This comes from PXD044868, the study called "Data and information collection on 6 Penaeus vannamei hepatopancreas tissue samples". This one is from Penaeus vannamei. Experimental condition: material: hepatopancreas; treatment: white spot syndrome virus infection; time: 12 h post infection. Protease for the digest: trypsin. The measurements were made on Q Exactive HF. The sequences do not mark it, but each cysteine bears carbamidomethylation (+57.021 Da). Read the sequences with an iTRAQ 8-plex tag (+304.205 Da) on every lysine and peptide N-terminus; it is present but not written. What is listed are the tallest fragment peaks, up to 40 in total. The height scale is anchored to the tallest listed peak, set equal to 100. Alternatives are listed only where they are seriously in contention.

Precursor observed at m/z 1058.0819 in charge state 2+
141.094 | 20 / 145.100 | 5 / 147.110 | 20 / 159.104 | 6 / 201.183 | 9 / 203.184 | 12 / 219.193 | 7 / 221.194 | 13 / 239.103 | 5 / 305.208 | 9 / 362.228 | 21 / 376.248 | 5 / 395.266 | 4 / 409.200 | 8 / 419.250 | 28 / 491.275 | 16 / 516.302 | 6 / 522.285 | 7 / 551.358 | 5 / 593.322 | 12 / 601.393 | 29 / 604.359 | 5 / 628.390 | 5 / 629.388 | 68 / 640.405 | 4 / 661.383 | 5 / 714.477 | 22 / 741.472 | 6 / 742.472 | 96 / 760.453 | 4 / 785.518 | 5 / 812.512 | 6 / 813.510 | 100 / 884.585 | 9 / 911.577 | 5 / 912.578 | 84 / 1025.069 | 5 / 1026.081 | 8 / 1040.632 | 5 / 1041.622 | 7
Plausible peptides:
1. ADIGVAM[Oxidation]GIAGSDVSK - probable, 90%
Modified residues: oxidation on M7 | Formula: C76[13C]14H155N23[15N]2O30S | Precursor mass error: -0.5 ppm | Matched intensity: 6% | Backbone bonds with an ion: 5 of 15
Interpreted peaks:
mz,ion
491.275,b2
1026.081,parent-CH4SO²⁺
376.248,b1
661.383,b4
604.359,b3
760.453,b5